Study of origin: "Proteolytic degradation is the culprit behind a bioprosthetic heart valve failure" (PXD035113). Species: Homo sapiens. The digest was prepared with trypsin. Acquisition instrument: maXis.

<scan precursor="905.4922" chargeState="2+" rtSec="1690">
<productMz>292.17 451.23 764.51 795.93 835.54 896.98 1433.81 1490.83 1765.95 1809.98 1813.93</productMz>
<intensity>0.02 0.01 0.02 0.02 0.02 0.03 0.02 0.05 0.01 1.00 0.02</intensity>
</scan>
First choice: (cam)-YVGGQEHFAHLLILR
Reliability: outside chance, 35%
Not ruled out: -
Measured neutral mass: 1808.970 Da
Fragment assignments: precursor = 1809.98; y13 = 1490.83; precursor-NH3++ = 896.98; y7 = 835.54; a2 = 292.17; y12 = 1433.81; y6 = 764.51